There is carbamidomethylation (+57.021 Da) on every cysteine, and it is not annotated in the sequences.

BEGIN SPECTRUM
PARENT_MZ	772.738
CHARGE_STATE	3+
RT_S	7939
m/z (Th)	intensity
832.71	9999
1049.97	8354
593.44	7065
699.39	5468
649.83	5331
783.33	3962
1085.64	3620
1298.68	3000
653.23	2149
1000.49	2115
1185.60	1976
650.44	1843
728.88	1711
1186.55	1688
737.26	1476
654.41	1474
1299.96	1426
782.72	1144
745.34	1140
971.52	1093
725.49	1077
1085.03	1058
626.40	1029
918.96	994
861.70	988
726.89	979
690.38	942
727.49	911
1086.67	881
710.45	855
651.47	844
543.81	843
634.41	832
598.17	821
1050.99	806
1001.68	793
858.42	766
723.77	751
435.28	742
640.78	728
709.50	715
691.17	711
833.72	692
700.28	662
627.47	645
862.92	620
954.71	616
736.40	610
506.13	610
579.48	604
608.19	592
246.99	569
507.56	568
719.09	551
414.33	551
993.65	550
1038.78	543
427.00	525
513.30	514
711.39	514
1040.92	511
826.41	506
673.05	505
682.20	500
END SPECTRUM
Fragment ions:
653.23: y6
993.65: y9 +QLV
414.33: b5
513.30: b6 +V
626.40: b7 +L
727.49: b8 +T
598.17: b12^2+
726.89: b14^2+ +EQ
783.33: b15^2+ +L
832.71: b16^2+ +V
918.96: b18^2+ +GD
1000.49: b19^2+ +Y
1049.97: b20^2+ +V
1085.03: b21^2+ +A
709.50: b8-H2O
699.39: a8
Candidate sequences:
* TGVGVVLTPEQIEQLVGDYVAE (prob. 90%)
Elemental formula: C103H166N24O36
Theoretical neutral mass: 2315.1897 Da
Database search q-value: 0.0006
Source protein: Probable glutamine--tRNA ligase (qrs1, Q9Y7Y8)
Residues: 116-137
Observed mass: 2315.192 Da
Order not shown by the fragments: T1-V5, P9-I12, G17-D18

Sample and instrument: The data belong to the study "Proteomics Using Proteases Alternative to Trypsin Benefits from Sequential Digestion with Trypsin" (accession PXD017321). The sample was prepared from Schizosaccharomyces pombe OY26. The sample: strain: oy26; material: whole cell lysate; extract: in-gel digest with GluC. Proteins were cut into peptides with Glu-C. Acquired on LTQ Orbitrap Elite with CID. Fragment masses are of low resolution, good to about 0.5 m/z.